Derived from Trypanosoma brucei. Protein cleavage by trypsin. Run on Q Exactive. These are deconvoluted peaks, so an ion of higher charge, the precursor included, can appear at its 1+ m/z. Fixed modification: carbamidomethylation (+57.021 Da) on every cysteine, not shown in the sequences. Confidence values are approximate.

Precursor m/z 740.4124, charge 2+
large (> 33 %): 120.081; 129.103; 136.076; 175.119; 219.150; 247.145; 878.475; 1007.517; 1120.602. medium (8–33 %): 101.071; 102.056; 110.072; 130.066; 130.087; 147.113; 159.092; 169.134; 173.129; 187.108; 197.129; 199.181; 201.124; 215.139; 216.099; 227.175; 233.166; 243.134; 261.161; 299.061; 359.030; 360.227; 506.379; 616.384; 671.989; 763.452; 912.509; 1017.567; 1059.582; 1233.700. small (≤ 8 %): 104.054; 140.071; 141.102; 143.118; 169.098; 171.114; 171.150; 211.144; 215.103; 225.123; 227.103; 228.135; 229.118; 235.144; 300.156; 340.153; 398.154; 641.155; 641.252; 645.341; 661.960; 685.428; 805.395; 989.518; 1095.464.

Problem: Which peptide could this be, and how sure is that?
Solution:
- VFILEDFGTVLAR, secure

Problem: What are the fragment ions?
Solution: 102.056 imm E | 120.081 imm F | 173.129 internal-TV-CO | 175.119 y1 | 199.181 internal-IL-CO | 201.124 internal-TV | 215.139 internal-LE-CO | 219.150 a2 | 225.123 internal-LE-H2O | 227.175 internal-IL | 233.166 internal-FI-CO | 243.134 internal-LE | 247.145 b2 | 261.161 internal-FI | 360.227 b3 | 616.384 y6 | 763.452 y7 | 878.475 y8 | 989.518 y9-H2O | 1007.517 y9 | 1120.602 y10 | 1233.700 y11

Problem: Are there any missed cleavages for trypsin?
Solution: The peptide contains none.